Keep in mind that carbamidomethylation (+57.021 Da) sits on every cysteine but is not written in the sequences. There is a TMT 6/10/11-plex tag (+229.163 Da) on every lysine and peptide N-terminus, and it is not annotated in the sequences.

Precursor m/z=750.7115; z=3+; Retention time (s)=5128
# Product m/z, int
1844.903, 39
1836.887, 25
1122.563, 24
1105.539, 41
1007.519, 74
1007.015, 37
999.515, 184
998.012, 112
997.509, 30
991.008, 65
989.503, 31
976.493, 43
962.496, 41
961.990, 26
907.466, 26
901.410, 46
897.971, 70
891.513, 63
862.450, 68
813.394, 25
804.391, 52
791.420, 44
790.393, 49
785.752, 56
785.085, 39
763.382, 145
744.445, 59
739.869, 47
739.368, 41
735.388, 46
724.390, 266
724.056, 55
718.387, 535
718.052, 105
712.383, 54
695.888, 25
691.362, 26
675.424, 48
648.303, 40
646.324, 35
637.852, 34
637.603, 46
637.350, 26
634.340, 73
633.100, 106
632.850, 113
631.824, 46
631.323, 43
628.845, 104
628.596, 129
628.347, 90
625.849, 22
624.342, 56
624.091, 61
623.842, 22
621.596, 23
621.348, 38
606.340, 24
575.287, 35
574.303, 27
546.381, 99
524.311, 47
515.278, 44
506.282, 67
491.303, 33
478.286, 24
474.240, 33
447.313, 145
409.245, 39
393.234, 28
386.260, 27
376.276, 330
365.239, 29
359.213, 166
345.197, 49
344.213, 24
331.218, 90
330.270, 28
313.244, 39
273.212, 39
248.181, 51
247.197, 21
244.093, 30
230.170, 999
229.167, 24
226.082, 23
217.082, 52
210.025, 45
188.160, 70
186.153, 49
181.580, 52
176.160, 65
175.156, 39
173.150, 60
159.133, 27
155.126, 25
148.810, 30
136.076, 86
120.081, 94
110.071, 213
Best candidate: EFQEVNERFS[Phospho]EVAK (0.99)
Mass error: -0.4 ppm | Explained intensity: 40% | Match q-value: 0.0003 | Source protein: Plasmodium RESA N-terminal domain-containing protein (PF3D7_0532300, Q8I3F1) | Measured neutral mass: 2249.113 Da
Marked peaks: 230.17 = tag ion; 376.28 = y1+; 359.21 = b1+; 763.38 = b4+; 447.31 = y2+; 718.05 = prec-H3PO4+++; 546.38 = y3+; 120.08 = immonium F; 331.22 = a1+; 634.34 = b3+; 862.45 = b5+; 506.28 = b2+; 891.51 = y6-H3PO4+; 744.45 = y5-H3PO4+; 675.42 = y4+; 739.87 = b10-H3PO4++ isotope; 524.31 = y7-H3PO4++; 631.82 = b8++ isotope; 735.39 = a4+; 631.32 = b8++; 976.49 = b6+; 739.37 = b10-H3PO4++; 1105.54 = b7+; 606.34 = a3+; 478.29 = a2+

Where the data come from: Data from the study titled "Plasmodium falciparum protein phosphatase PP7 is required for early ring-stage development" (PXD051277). The sample comes from Plasmodium falciparum 3D7. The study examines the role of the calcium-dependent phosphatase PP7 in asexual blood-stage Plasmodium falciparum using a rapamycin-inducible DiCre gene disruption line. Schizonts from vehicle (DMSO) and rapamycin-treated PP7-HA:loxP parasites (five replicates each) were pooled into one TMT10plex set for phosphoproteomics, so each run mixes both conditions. Sample conditions: strain: 3D7 DiCre PP7-HA:loxP; material: schizonts (saponin-lysed parasite pellet); medium: RPMI 1640 with Albumax II in human erythrocytes; extract: SMOAC phosphopeptide enrichment, basic reversed-phase fractionation; tmt channels: vehicle (DMSO) vs rapamycin-induced PP7 disruption, 5 each; fraction: fraction 4. Proteolytic enzyme: trypsin. Precursors were fragmented using HCD; instrument: Orbitrap Eclipse.